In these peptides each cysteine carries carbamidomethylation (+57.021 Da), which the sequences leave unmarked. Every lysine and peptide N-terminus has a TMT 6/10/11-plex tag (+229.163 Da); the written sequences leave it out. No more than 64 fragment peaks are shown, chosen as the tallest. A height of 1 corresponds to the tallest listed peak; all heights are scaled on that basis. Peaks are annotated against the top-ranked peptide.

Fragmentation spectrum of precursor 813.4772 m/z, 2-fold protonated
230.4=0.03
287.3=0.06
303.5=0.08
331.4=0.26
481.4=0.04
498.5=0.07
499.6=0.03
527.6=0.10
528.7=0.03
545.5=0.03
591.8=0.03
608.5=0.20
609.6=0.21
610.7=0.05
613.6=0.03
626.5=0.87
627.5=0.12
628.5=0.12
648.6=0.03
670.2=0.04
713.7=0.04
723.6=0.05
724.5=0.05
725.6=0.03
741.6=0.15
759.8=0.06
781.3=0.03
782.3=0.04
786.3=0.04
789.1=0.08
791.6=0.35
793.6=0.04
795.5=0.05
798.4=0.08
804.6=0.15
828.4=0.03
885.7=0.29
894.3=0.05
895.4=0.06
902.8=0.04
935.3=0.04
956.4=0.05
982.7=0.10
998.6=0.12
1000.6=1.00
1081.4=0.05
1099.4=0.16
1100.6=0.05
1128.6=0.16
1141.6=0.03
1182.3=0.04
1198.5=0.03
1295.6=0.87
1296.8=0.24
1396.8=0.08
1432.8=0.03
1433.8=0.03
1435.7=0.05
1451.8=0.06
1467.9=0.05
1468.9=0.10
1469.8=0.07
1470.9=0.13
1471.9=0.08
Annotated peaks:
1000.6 → b8
1295.6 → y12
626.5 → y5
885.7 → b7 or y8
331.4 → b1
609.6 → y5-17
608.5 → y5-18
1128.6 → b9
804.6 → parent-18^2+
741.6 → b5 or y6
627.5 → y5 M+1
998.6 → y9
982.7 → b8-18
527.6 → b3
798.4 → b6
303.5 → a1
498.5 → y4
1451.8 → b12
713.7 → a5
481.4 → y4-17
648.6 → y12^2+
528.7 → b3 M+1
Interpretation: TPVTLGSDQPLLR (0.99)
Mods: only the fixed ones
Monoisotopic mass: 1624.9351 Da
Precursor error: +2.9 ppm
Cleavages seen: 7 of 12
Protein: Laminin subunit alpha-1 (LAMA1, P25391)
Order not shown by the fragments: P2-V3, L5-G6, S7-D8, P10-L12

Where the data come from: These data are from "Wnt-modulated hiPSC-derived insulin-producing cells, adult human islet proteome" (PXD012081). The sample was sourced from Homo sapiens. Conditions of this sample: run type: fraction series; material: hiPSC-derived pancreatic endocrine cells and adult pancreatic islets (mixed in TMT pool); extract: basic pH reversed-phase peptide fraction. Protease: trypsin. The instrument was Orbitrap Fusion, and the fragmentation method was CID. MS2 resolution: low (0.5 m/z tolerance).